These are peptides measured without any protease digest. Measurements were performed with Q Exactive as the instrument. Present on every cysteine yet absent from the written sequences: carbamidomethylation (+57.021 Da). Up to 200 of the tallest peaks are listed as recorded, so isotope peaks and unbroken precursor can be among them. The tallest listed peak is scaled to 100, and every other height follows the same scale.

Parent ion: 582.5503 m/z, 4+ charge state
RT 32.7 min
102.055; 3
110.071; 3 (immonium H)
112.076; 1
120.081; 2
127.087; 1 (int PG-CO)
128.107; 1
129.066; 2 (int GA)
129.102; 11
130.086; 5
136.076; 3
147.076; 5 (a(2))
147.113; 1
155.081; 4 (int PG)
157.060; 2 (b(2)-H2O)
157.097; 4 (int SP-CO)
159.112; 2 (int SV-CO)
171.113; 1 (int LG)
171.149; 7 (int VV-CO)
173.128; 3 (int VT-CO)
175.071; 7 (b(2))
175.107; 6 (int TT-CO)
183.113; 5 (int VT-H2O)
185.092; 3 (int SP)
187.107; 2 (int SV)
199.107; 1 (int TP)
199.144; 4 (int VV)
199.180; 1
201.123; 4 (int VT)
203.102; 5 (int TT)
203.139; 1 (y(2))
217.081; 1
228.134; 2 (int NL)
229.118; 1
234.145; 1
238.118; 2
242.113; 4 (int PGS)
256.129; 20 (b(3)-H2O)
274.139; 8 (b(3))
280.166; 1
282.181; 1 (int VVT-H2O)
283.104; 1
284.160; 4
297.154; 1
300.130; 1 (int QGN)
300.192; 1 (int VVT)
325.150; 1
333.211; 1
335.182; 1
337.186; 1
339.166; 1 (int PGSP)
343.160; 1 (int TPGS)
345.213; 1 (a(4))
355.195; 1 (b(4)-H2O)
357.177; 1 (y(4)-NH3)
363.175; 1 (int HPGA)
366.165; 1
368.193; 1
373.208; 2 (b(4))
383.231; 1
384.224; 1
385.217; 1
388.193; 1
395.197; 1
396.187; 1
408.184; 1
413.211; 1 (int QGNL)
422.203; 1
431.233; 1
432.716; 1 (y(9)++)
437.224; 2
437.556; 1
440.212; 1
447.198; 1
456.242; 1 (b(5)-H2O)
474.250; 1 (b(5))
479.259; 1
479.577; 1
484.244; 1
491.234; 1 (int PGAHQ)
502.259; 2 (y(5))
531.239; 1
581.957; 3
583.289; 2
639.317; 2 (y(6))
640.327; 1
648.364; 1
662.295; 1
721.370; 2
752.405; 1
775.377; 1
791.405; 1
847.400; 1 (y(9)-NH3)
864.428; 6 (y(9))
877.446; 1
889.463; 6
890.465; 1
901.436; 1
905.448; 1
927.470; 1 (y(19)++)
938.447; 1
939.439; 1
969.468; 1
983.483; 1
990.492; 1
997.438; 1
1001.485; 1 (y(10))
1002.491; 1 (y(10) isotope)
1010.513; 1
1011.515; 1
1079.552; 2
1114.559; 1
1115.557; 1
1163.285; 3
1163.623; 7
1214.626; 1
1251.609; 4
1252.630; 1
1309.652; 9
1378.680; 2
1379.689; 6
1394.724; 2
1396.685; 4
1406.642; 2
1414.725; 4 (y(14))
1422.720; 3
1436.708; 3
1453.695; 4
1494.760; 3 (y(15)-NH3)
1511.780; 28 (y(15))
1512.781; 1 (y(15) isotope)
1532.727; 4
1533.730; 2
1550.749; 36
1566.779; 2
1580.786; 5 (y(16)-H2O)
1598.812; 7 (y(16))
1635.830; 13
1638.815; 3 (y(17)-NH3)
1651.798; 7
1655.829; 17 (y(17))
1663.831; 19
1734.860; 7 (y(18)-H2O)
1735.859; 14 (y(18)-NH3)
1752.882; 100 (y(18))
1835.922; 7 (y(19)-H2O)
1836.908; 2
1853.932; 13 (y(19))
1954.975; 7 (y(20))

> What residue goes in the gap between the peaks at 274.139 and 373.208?
Between the peaks lies a gap of 99.069, matching valine (V), for which the residue mass is 99.068.

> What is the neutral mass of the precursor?
Subtract 1.00728 from the m/z and multiply the result by 4: 2326.172 Da.

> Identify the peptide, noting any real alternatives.
SSVVTTPGSPSLGRHPGAHQGNLA [firm]

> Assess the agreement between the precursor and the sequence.
The theoretical value, m/z 582.5517, yields a relative error of -2.5 ppm.

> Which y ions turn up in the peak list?
y2, y5, y6, y9, y10, y14, y15, y16, y17, y18, y19 and y20.

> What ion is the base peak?
The peak at m/z 1752.882 is y(18): the last 18 residues (PGSPSLGRHPGAHQGNLA), charge 1+.